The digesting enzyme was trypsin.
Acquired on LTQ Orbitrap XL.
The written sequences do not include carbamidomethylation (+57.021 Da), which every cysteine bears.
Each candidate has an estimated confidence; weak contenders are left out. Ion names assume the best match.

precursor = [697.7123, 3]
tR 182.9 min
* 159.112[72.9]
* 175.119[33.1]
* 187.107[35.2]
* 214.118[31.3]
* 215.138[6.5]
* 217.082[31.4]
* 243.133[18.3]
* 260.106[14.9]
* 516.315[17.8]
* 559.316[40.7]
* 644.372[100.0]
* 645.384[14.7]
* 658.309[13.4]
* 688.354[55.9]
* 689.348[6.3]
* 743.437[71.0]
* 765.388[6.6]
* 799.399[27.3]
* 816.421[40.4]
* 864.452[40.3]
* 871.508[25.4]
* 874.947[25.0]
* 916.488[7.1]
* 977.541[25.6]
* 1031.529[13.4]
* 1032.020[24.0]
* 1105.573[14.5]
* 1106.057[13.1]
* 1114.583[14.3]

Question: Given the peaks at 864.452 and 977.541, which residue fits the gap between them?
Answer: Gap of 113.089 observed, consistent with residue mass 113.084 for leucine or isoleucine (L/I).

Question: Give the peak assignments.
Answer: 175.12 y1+ +R; 516.32 y4+ +ELV; 644.37 y5+ +Q; 743.44 y6+ +V; 871.51 y7+ +Q; 1114.58 y9+ +NE; 214.12 b2+ +VN; 765.39 b7+; 864.45 b8+ +V; 977.54 b9+ +I; 215.14 EL-CO internal; 243.13 EL internal

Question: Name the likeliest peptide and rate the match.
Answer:
1) VNVTVHDVINEQVQELVR [99%]

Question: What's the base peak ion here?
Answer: The peak at m/z 644.372 is assigned to y5+, which represents the last 5 residues (QELVR), charge 1+.

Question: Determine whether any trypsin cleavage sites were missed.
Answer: Zero missed sites.

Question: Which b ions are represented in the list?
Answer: b2, b7, b8 and b9.

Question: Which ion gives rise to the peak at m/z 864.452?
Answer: Identity of m/z 864.452: b8+ - the first 8 residues (VNVTVHDV), charge 1+.